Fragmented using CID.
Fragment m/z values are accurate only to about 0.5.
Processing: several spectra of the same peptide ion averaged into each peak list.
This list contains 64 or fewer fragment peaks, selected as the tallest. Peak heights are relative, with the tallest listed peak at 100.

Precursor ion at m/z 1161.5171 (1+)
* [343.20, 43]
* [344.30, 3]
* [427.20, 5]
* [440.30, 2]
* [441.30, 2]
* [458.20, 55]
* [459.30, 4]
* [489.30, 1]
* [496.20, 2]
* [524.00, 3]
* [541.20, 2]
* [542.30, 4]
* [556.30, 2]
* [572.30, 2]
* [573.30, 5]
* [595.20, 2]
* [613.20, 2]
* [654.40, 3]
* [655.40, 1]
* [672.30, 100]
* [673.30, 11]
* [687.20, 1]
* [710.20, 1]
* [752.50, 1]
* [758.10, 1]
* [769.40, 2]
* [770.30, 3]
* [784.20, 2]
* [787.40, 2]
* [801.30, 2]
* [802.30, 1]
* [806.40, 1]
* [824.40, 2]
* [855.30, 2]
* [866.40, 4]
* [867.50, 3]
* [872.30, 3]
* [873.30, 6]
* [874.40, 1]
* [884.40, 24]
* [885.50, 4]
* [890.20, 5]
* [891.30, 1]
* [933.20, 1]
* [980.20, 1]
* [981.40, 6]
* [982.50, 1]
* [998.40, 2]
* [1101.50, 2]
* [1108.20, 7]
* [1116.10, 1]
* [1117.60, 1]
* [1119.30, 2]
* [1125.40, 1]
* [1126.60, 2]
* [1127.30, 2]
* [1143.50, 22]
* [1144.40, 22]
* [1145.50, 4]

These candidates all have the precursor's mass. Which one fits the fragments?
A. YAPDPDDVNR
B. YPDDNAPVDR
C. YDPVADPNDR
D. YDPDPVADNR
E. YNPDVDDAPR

E; YNPDVDDAPR. b and y ions matched to peaks: 2 for A, 2 for B, 4 for C, 4 for D and 8 for E.

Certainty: 99%
Peak assignments:
343.20  y3
458.20  y4
672.30  y6
884.40  y8
801.30  b7-H2O
872.30  b8-H2O
1143.50  p-H2O
1144.40  p-NH3
459.30  y4 isotope
673.30  y6 isotope
885.50  y8 isotope